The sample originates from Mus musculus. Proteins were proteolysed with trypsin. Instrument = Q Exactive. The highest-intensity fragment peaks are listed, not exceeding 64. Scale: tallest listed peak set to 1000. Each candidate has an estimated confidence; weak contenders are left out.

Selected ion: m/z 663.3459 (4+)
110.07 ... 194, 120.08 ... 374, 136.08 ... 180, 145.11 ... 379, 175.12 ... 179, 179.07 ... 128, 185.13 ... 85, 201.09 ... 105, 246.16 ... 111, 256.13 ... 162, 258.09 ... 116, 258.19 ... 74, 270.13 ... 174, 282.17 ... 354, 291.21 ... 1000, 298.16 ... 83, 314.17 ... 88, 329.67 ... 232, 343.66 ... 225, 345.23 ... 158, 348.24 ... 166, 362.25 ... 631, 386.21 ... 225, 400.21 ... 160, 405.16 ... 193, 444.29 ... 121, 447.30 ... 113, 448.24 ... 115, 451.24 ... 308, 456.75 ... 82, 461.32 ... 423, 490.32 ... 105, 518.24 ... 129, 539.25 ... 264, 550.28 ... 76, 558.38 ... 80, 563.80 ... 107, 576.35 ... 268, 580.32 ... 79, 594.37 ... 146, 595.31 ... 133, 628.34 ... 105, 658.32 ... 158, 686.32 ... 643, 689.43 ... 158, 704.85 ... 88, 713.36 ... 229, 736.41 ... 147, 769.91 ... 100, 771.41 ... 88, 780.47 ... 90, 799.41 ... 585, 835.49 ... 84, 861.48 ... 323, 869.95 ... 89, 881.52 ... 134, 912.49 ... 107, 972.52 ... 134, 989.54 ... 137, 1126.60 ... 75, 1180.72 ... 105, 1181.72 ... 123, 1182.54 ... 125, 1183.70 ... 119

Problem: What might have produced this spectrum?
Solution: [+144.1021]-HPC[+57.0215]FIIAEIGQNHQGDIDVAK[+144.1021], probability 99%

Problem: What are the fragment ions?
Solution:
110.07 imm H
120.08 imm F
145.11 whole tag
185.13 int. IA
201.09 int. AE
258.09 int. PC[+57.0215]
270.13 b3++
282.17 b1
291.21 y1
314.17 int. IAE
343.66 b4++
362.25 y2
400.21 b5++
405.16 int. PC[+57.0215]F
444.29 y3-NH3
456.75 b6++
461.32 y3
518.24 int. PC[+57.0215]FI
539.25 b3
563.80 y9++
576.35 y4
658.32 a4
686.32 b4
689.43 y5
704.85 y12-NH3++
713.36 y12++
769.91 y13++
771.41 a5
799.41 b5
861.48 y7
869.95 y15++
912.49 b6
972.52 y8-NH3
989.54 y8
1126.60 y9

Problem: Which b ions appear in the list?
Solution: b1, b3, b4, b5 and b6.

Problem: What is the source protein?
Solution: N-acetylneuraminate-9-phosphate synthase (Nans, Q99J77), residues 17 to 37.

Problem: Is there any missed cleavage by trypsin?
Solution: Zero.

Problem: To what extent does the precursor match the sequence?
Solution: The error is -1.2 ppm relative to the theoretical m/z of 663.3467.